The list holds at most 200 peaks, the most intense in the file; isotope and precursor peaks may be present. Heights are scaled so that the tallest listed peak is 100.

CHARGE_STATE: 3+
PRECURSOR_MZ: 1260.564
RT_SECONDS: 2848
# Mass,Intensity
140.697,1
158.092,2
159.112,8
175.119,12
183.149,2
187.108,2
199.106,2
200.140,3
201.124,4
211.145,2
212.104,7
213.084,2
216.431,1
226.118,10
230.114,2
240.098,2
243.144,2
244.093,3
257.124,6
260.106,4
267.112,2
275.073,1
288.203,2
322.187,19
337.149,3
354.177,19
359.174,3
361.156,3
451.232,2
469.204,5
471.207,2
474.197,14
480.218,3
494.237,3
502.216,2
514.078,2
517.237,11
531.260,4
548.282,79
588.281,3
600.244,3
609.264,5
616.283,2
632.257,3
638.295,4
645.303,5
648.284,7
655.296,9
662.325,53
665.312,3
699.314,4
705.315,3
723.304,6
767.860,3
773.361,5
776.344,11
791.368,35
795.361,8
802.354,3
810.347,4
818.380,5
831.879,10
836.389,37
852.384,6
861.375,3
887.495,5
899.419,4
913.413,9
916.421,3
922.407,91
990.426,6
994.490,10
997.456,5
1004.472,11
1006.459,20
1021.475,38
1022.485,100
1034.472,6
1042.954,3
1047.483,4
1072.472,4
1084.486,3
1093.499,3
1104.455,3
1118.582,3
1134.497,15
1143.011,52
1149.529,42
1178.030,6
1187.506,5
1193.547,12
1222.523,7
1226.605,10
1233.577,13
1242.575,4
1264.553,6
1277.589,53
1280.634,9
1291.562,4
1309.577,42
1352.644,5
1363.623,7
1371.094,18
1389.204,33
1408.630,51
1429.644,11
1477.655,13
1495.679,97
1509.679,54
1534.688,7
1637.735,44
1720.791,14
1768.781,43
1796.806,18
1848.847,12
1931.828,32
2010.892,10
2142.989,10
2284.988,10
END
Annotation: y1+ = 175.119 | y2+ = 322.187 | y3+ = 451.232 | y3++ = 226.118 | y4+ = 548.282 | y5+ = 662.325 | y6+ = 791.368 | y7+ = 922.407 | y8+ = 1021.475 | y9+ = 1149.529 | y10+ = 1277.589 | y11+ = 1408.630 | y12+ = 1509.679 | y13+ = 1637.735 | y14+ = 1768.781 | y15+ = 1931.828 | y18++ = 1143.011 | b2+ = 187.108 | b8+ = 795.361 | b9+ = 852.384 | b11+ = 1022.485 | b13+ = 1233.577 | b15+ = 1495.679 | b17+ = 1720.791 | b18+ = 1848.847 | b19++ = 1006.459 | b26++ = 1429.644 | y1-NH3+ = 158.092 | y4-NH3+ = 531.260 | y5-NH3+ = 645.303 | y6-H2O+ = 773.361 | y18-NH3++ = 1134.497 | b11-H2O+ = 1004.472 | b14-NH3+ = 1363.623 | b15-H2O+ = 1477.655 | b18-NH3++ = 916.421 | b19-H2O++ = 997.456 | b25-H2O++ = 1371.094 | a2+ = 159.112 | a11+ = 994.490 | int LP-CO = 183.149 | int PT = 199.106 | int LP = 211.145 | int PN = 212.104 | int QT = 230.114 | int EN = 244.093 | int QQ = 257.124 | int MQ = 260.106 | int PQQ = 354.177 | int QVM = 359.174 | int DPQQ = 469.204 | int PNFD = 474.197 | int PTGSH = 480.218 | int PQQY = 517.237 | int PTGSHE = 609.264 | int PQQYM = 648.284
Peptide matches: {"SVPTGSHEGGLPNFDPQQYMQTMQQVMENPEFR": "firm, 99%"}
Mods: none; Intensity explained: 75%; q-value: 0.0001; Neutral mass: 3778.670 Da; Order not fixed by the main ion series: S1-V2, P3-E8, G10-L11, P12-N13, F14-D15, P16-Q17

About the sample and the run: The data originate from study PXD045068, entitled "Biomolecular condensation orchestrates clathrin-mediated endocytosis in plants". In terms of species, the sample is from Arabidopsis thaliana. Sample conditions: strain: PSB-D; material: cell suspension culture. The protein sample was treated with trypsin for digestion. Instrument of acquisition: Q Exactive.